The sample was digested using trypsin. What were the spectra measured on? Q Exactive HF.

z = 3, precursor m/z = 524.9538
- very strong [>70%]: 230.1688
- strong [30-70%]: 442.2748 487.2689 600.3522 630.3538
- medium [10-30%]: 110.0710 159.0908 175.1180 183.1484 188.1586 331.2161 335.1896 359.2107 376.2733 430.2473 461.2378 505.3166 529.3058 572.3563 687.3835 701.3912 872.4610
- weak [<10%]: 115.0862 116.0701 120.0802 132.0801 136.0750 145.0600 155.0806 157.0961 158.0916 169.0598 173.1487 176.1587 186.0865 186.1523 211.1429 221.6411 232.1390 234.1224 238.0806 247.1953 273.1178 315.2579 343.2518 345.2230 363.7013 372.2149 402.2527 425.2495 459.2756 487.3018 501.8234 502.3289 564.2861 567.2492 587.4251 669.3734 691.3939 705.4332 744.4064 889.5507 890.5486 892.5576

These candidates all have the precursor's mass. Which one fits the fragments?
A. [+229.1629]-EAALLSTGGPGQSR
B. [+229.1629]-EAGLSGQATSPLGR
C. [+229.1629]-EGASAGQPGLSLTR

Answer: B
Matched b and y ions stand at 3 for A, 15 for B and 3 for C.

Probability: 99%
Fragment annotation: 175.12: y1; 232.14: y2; 345.22: y3; 442.27: y4; 221.64: y4(2+); 529.31: y5; 630.35: y6; 701.39: y7; 359.21: b1; 430.25: b2; 487.27: b3; 600.35: b4; 687.38: b5; 744.41: b6; 872.46: b7; 158.09: y1-17; 425.25: y4-17; 669.37: b5-18; 331.22: a1; 402.25: a2; 459.28: a3; 572.36: a4; 145.06: int(SG); 183.15: int(PL-28); 186.09: int(GQ); 211.14: int(PL); 273.12: int(SGQ); 230.17: intact tag